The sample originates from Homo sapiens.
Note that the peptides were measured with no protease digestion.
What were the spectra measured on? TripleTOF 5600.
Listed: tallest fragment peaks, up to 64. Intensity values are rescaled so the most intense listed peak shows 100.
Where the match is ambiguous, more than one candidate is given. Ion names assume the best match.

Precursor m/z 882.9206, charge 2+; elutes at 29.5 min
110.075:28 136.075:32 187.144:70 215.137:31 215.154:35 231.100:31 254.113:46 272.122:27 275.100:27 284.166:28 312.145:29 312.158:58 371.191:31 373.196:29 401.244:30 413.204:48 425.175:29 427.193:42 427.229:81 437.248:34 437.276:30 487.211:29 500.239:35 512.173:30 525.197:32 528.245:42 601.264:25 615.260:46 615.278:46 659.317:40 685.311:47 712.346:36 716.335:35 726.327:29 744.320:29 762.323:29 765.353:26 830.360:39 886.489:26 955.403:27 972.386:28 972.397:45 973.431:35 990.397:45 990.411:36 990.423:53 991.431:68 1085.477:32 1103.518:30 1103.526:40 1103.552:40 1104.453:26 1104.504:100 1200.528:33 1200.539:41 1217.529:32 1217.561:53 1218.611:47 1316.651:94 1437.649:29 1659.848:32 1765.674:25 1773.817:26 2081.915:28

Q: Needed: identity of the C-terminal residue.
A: S (serine).

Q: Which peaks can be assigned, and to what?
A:
272.122: b3
371.191: b4
500.239: b5
615.260: b6
762.323: b7
990.411: b10
1103.518: b11
1217.529: b12
254.113: b3-H2O
744.320: b7-H2O
972.397: b10-H2O
1085.477: b11-H2O
1200.528: b12-NH3

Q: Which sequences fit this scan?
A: SPSVEDFGGNINVETIS, probability 0.99

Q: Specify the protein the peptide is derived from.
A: Dolichyl-diphosphooligosaccharide--protein glycosyltransferase 48 kDa subunit (DDOST, P39656), residues 101 to 117.